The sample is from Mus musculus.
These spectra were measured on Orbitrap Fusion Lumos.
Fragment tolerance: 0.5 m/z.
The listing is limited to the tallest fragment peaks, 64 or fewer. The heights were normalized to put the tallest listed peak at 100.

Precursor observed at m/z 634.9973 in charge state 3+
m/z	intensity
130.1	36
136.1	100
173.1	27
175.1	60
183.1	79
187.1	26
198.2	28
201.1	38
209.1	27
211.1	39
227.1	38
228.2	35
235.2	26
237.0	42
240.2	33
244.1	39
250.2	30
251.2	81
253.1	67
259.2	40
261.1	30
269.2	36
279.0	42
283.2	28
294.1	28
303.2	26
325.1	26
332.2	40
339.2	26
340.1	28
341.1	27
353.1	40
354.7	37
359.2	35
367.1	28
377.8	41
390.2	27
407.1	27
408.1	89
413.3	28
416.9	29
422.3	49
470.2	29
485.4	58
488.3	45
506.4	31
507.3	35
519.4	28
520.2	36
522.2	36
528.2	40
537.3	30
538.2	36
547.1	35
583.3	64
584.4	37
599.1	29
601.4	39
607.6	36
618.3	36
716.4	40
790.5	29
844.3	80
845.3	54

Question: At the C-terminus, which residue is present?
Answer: R, that is, arginine.

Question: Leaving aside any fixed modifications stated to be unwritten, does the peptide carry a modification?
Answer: Yes. To be listed: phosphorylation on S2.

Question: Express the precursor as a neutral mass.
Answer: The calculation (m/z − 1.00728) × 3 returns 1901.970 Da.

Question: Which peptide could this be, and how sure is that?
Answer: LS[+79.9663]GIMVPAPIQDLEALR (confidence 99%)

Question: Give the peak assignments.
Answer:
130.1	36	?
136.1	100	?
173.1	27	?
175.1	60	y1
183.1	79	b2-H3PO4
187.1	26	?
198.2	28	?
201.1	38	?
209.1	27	?
211.1	39	?
227.1	38	?
228.2	35	?
235.2	26	?
237.0	42	?
240.2	33	b3-H3PO4
244.1	39	?
250.2	30	?
251.2	81	?
253.1	67	a2
259.2	40	?
261.1	30	?
269.2	36	?
279.0	42	?
283.2	28	?
294.1	28	?
303.2	26	?
325.1	26	?
332.2	40	?
339.2	26	?
340.1	28	?
341.1	27	?
353.1	40	?
354.7	37	?
359.2	35	y3
367.1	28	?
377.8	41	?
390.2	27	?
407.1	27	?
408.1	89	?
413.3	28	?
416.9	29	?
422.3	49	?
470.2	29	y4-H2O or y8-H2O(2+)
485.4	58	?
488.3	45	y4
506.4	31	?
507.3	35	?
519.4	28	?
520.2	36	?
522.2	36	?
528.2	40	?
537.3	30	?
538.2	36	?
547.1	35	?
583.3	64	?
584.4	37	?
599.1	29	?
601.4	39	y5
607.6	36	?
618.3	36	?
716.4	40	y6
790.5	29	?
844.3	80	y7
845.3	54	y7 13C

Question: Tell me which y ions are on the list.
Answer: y1, y3, y4, y5, y6 and y7.

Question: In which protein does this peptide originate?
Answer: Ataxin-10 (Atxn10, P28658), residues 11 to 27.

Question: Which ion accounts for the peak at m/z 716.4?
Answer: m/z 716.4 is labelled y6, which refers to the last 6 residues (DLEALR), charge 1+.